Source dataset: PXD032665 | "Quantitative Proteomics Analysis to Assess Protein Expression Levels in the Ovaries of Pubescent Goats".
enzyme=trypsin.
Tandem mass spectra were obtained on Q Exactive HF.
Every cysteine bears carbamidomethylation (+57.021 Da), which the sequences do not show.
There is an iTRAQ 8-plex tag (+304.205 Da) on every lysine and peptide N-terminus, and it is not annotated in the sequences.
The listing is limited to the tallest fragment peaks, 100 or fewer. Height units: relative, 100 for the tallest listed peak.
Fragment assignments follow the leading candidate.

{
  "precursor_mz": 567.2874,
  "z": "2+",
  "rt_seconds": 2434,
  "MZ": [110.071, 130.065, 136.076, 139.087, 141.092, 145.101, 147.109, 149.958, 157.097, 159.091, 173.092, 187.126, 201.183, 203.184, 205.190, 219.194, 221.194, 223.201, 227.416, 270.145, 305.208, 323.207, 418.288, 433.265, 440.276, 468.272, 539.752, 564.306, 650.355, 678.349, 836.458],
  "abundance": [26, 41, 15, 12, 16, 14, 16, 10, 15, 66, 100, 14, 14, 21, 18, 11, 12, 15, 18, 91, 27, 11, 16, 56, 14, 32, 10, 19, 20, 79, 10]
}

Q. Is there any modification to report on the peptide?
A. No, there is none to report.

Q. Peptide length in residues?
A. The peptide is 7 residues long.

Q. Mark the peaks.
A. [(159.091, "W immonium"), (173.092, "y2"), (270.145, "y3"), (305.208, "cleaved tag"), (433.265, "b1"), (564.306, "b2"), (650.355, "a3"), (678.349, "b3")]

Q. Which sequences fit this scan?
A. QMNWPPG (85%)

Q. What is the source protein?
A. Histidine triad nucleotide binding protein 1 (HINT1, A0A452F684), residues 120 to 126 (other genes whose proteins hold it: 1).

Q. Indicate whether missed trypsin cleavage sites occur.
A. There are none.